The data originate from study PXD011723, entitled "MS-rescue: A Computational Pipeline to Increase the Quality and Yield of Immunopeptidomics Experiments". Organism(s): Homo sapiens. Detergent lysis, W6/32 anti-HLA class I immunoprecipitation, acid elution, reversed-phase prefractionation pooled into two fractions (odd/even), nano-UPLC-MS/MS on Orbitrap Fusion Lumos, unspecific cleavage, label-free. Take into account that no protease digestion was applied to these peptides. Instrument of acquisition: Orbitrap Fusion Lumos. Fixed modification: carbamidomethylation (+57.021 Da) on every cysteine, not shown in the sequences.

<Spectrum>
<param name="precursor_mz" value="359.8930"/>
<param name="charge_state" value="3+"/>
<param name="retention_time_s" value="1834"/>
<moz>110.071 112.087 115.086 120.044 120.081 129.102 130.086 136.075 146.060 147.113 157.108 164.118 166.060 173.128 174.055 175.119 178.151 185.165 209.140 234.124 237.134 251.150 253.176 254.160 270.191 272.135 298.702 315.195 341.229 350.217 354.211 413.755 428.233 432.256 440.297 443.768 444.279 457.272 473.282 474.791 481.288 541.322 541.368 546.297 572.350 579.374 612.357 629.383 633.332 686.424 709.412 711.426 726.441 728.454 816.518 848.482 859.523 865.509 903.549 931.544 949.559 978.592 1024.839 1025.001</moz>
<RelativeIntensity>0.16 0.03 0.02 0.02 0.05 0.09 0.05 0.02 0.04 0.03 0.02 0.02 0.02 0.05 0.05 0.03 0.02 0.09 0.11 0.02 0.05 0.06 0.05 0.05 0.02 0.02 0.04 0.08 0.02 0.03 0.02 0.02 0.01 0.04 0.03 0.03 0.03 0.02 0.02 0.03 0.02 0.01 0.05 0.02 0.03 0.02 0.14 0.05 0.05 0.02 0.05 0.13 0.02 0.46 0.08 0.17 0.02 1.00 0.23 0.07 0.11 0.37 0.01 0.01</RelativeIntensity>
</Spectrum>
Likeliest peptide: VLHVALRNR [99%]
Chemical formula: C47H84N18O11; Calculated monoisotopic mass: 1076.6567 Da; Precursor mass error: +0.4 ppm; Share of listed intensity explained: 71%; Organism: Homo sapiens; Stretches of unproven order: A5-N8
Fragment ions: 865.509 [y7], 728.454 [y6], 978.592 [y8], 903.549 [b8], 848.482 [y7-NH3], 110.071 [imm. H], 612.357 [y5-NH3], 711.426 [y6-NH3], 209.140 [internal-HV-CO], 185.165 [a2], 315.195 [y5++], 251.150 [internal-LH], 237.134 [internal-HV], 629.383 [y5], 175.119 [y1], 112.087 [imm. R-NH3], 440.297 [internal-VALR], 443.768 [b8-NH3++], 350.217 [b3], 341.229 [internal-ALR], 272.135 [y2-NH3], 481.288 [y8-NH3++], 157.108 [y1-H2O], 270.191 [internal-LR], 428.233 [y3-NH3], 541.322 [y4-NH3]